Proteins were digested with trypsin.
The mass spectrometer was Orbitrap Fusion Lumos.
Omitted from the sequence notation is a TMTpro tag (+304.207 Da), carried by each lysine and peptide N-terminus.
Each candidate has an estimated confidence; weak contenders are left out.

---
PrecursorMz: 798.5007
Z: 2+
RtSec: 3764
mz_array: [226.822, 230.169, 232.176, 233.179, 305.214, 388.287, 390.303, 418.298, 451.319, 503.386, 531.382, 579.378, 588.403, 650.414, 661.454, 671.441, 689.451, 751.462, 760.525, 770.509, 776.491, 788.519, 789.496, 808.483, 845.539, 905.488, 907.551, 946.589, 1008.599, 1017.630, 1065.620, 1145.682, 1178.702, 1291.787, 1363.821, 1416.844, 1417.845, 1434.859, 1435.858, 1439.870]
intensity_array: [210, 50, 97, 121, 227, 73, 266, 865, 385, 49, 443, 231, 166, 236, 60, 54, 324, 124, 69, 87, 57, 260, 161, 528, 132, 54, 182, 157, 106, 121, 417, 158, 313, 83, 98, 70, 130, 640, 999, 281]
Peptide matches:
* LIGTVGTAQK (confident)
PTMs: only the fixed ones
Formula: C59[13C]14H128N14[15N]4O20
Mass error: -2.2 ppm
Observed mass: 1594.987 Da
Residues the ladder does not order: none
Peak identities:
451.319,y1
579.378,y2
650.414,y3
751.462,y4
808.483,y5
907.551,y6
1008.599,y7
1065.620,y8
1178.702,y9
418.298,b1
531.382,b2
588.403,b3
689.451,b4
788.519,b5
845.539,b6
946.589,b7
1017.630,b8
1145.682,b9
671.441,b4-H2O
770.509,b5-H2O
390.303,a1
503.386,a2
661.454,a4
760.525,a5
789.496,p-H2O++
305.214,tag ion